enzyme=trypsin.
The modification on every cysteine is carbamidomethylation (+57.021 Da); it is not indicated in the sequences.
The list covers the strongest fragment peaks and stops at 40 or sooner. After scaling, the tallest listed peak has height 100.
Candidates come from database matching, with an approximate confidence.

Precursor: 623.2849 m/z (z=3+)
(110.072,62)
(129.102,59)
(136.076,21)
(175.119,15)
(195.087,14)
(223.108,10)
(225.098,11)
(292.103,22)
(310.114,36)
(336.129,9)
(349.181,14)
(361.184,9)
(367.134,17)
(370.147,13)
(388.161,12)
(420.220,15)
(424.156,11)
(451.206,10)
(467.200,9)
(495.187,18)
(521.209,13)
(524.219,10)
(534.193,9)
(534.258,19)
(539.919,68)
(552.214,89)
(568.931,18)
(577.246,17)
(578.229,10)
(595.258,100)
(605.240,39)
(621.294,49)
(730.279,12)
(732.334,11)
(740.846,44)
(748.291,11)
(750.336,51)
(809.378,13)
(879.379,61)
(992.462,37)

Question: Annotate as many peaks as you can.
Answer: 175.119 = y1, 349.181 = y3, 420.220 = y4, 534.258 = y5, 621.294 = y6, 750.336 = y7, 879.379 = y8, 992.462 = y9, 740.846 = y14(2+), 809.378 = y15(2+), 539.919 = y15(3+), 568.931 = y16(3+), 388.161 = b3, 748.291 = b7, 370.147 = b3-H2O, 730.279 = b7-H2O, 223.108 = a2, 195.087 = internal HG, 225.098 = internal SH, 310.114 = internal HGD, 110.072 = imm H, 136.076 = imm Y

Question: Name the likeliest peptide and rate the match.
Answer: YSHGDSTKLEESNASSR, probability 99%